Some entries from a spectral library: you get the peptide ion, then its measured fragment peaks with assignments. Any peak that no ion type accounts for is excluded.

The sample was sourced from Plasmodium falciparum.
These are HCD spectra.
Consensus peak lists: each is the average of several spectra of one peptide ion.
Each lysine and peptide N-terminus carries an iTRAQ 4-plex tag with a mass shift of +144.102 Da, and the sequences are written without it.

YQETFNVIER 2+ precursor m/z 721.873
136.076: 85 imm. Y
145.108: 73 intact tag
158.092: 17 y1-NH3
175.118: 22 y1
417.246: 30 y3
565.273: 70 b3
613.327: 18 y5-NH3
630.356: 38 y5
648.311: 47 b4-H2O
666.326: 42 b4
712.867: 32 prec-H2O^2
713.354: 46 prec-NH3^2
777.424: 34 y6
878.476: 100 y7
927.425: 38 b6
1007.508: 41 y8
1026.494: 26 b7
1135.568: 20 y9
P(correct): 99%

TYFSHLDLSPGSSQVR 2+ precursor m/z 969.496
110.071: 20 imm. H
136.075: 12 imm. Y
145.108: 15 intact tag
175.118: 6 y1
218.161: 8 a1
225.098: 7 int(SH)
409.220: 18 b2
453.210: 8 int(SHLD)
489.276: 13 y4
528.294: 50 a3
556.289: 47 b3
576.311: 8 y5
615.326: 14 y6-H2O
625.311: 76 b4-H2O
633.333: 14 y6
643.328: 46 b4
648.337: 7 y12^2
713.356: 15 y7-NH3
730.382: 100 y7
752.384: 26 a5
762.370: 24 b5-H2O
780.380: 23 b5
817.416: 65 y8
893.466: 19 b6
930.501: 69 y9
960.488: 15 prec-H2O^2
1008.490: 24 b7
1045.528: 41 y10
1158.612: 11 y11
P(correct): 99%

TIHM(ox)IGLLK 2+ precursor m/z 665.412
110.071: 7 imm. H
145.109: 11 intact tag
218.162: 8 a1
246.157: 8 b1
251.151: 3 int(IH)
291.215: 47 y1
359.241: 7 b2
404.299: 32 y2
454.297: 5 y7-CH4SO^2
468.306: 15 a3
478.292: 3 b3-H2O
486.296: 6 y7^2
496.300: 14 b3
517.384: 8 y3
574.405: 45 y4
579.337: 16 b4-CH4SO
633.413: 100 prec-CH4SO^2
643.335: 10 b4
644.330: 2 b4 isotope
656.407: 14 prec-H2O^2
687.489: 32 y5
692.429: 3 b5-CH4SO
749.446: 3 b6-CH4SO
756.417: 3 b5
770.526: 24 y6-CH4SO
834.526: 8 y6
907.585: 13 y7-CH4SO
926.523: 2 b7
971.585: 5 y7
1020.675: 2 y8-CH4SO
P(correct): 99%

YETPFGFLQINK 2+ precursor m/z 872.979
102.055: 23 imm. E
136.076: 55 imm. Y
145.109: 86 intact tag
291.216: 93 y1
308.176: 47 b1
405.260: 100 y2
437.217: 67 b2
510.270: 21 a3
518.345: 65 y3
520.255: 66 b3-H2O
538.266: 78 b3
629.378: 29 y4-NH3
646.403: 39 y4
690.366: 21 int(PFGFLQ)
759.490: 35 y5
963.582: 30 y7
986.477: 21 b7
1207.702: 62 y9
P(correct): 99%

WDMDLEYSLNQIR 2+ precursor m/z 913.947
136.076: 100 imm. Y
145.109: 92 intact tag
159.092: 18 imm. W
175.119: 62 y1
331.190: 21 b1
446.218: 54 b2
692.286: 59 b4
730.431: 18 y6
893.489: 38 y7
934.412: 19 b6
1022.533: 25 y8
1135.614: 38 y9
1250.643: 23 y10
1496.701: 21 y12
P(correct): 99%

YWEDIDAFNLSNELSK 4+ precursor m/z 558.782
102.055: 10 imm. E
136.076: 30 imm. Y
145.109: 16 intact tag
159.077: 5 int(DA-CO)
159.092: 10 imm. W
183.113: 5 int(LS-H2O)
187.072: 5 int(DA)
200.140: 12 int(NL-CO)
201.124: 13 int(LS)
202.083: 6 int(SN)
215.140: 5 int(EL-CO)
226.083: 6 int(NE-H2O)
228.135: 10 int(NL)
229.119: 9 int(DI)
243.135: 4 int(EL)
244.094: 7 int(NE)
262.120: 19 int(FN)
291.216: 69 y1
297.157: 8 int(NLS-H2O)
308.174: 15 b1
315.167: 5 int(NLS)
331.126: 6 int(SNE)
333.158: 5 int(AFN)
378.248: 100 y2
491.333: 33 y3
494.256: 8 b2
602.366: 5 y4-H2O
620.377: 8 y4
623.298: 18 b3
734.420: 10 y5
738.325: 81 b4
804.431: 4 y6-NH3
851.409: 10 b5
966.437: 23 b6
1037.473: 14 b7
P(correct): 99%